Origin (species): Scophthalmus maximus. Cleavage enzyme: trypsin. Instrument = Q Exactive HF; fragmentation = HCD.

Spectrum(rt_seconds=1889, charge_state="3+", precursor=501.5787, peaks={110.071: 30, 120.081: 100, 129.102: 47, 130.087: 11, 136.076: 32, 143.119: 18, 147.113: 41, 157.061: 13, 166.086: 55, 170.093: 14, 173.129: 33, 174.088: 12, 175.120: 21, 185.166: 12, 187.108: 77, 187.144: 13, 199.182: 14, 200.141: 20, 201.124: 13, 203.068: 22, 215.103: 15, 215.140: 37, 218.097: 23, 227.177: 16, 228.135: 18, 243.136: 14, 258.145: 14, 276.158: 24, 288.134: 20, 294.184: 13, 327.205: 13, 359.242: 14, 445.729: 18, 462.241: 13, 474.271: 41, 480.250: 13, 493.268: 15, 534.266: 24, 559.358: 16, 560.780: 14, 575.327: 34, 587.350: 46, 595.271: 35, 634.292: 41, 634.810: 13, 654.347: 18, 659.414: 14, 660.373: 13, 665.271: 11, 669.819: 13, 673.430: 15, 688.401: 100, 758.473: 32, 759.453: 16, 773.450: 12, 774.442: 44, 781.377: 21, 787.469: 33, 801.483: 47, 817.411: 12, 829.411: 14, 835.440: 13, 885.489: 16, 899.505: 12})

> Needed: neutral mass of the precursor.
By the relation M = (m/z − 1.00728) × 3, M is 1501.714 Da.

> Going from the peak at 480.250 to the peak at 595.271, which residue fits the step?
Subtraction gives 115.021, which matches the residue mass of asparagine (N) with deamidation (115.027).

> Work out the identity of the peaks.
y1 147.113 | y2 294.184 | y4 480.250 | y5 595.271 | y7 781.377 | b4 462.241 | b5 575.327 | y1-H2O 129.102 | y1-NH3 130.087 | b8-H2O^2 445.729 | b12-H2O^2 669.819 | imm. F 120.081

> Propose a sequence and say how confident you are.
KGEFLM[+15.9949]SVN[+0.9840]GEFK, near certain

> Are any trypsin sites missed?
1 altogether: after K1.

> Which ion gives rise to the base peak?
The signal at m/z 120.081 corresponds to imm. F, namely the immonium ion of phenylalanine.